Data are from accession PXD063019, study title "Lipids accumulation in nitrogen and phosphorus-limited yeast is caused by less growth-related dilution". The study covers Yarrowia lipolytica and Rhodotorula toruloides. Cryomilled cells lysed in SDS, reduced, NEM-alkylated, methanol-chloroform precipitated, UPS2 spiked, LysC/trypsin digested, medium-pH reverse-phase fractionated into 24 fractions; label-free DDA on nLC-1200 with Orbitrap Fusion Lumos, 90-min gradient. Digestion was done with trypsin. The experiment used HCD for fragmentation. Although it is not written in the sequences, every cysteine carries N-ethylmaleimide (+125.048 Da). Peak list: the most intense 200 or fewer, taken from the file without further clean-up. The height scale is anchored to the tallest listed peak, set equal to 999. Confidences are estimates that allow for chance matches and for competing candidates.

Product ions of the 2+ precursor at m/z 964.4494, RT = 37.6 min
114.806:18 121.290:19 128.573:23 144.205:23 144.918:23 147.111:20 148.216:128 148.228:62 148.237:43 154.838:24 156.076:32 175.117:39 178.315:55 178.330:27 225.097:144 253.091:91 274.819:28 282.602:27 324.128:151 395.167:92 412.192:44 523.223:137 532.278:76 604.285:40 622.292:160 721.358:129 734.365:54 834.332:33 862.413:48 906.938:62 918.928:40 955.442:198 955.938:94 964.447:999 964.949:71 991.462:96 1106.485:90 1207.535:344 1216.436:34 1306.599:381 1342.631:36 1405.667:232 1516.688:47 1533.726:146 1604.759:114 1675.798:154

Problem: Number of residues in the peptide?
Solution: 18 residues long.

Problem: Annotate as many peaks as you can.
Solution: 175.117 y1 +R | 532.278 y5 | 734.365 y7 +MA | 862.413 y8 +Q | 991.462 y9 +E | 1106.485 y10 +D | 1207.535 y11 +T | 1306.599 y12 +V | 1405.667 y13 +V | 1533.726 y14 +Q | 1604.759 y15 +A | 1675.798 y16 +A | 906.938 y17²⁺ +H | 253.091 b2 +DH | 324.128 b3 +A | 395.167 b4 +A | 523.223 b5 +Q | 622.292 b6 +V | 721.358 b7 +V | 1516.688 y14-NH3 | 604.285 b6-H2O | 225.097 a2 | 955.442 precursor-H2O²⁺ | 964.447 precursor²⁺ | 955.938 precursor-H2O²⁺ iso1 | 964.949 precursor²⁺ iso1

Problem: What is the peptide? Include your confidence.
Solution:
1. DHAAQVVTDEQMASAAQR - 0.99